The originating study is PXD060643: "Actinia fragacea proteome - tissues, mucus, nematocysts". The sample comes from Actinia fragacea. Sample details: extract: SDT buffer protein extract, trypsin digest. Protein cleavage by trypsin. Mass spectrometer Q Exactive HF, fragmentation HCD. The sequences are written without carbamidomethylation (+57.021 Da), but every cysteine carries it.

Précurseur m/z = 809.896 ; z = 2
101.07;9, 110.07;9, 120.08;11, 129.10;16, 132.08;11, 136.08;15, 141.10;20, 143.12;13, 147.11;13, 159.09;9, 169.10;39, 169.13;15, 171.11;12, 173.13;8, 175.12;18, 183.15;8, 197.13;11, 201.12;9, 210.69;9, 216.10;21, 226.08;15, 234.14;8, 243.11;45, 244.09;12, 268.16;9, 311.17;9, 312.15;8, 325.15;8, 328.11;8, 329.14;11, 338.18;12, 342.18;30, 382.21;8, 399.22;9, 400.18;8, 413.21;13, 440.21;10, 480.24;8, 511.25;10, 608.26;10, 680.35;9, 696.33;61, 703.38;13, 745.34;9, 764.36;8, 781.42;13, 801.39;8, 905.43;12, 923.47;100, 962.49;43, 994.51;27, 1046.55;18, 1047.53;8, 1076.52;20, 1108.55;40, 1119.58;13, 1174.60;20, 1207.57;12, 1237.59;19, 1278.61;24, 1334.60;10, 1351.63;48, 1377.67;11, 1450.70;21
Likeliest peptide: APVNENAPNFNIYR
P(correct): 50%
Alternative assignments: APVNENAPNFNLYR, probability 50%
The sequence fits with Ile and with Leu.
Observed mass: 1617.777 Da
Marked peaks, taking the likeliest candidate: y7 = 923.47, b7 = 696.33, y11 = 1351.63, y9 = 1108.55, b2 = 169.10, y8 = 994.51, y12 = 1450.70, internal NE-CO = 216.10, a2 = 141.10, y10 = 1237.59, y1 = 175.12, internal PV-CO = 169.13, internal NE-H2O = 226.08, immonium Y = 136.08, y2 = 338.18, internal NE = 244.09, immonium F = 120.08, internal PV = 197.13, b6-NH3 = 608.26, b5 = 511.25, y11-NH3 = 1334.60, internal PVNE = 440.21, internal PVN = 311.17, b3 = 268.16, p-NH3²⁺ = 801.39, b4 = 382.21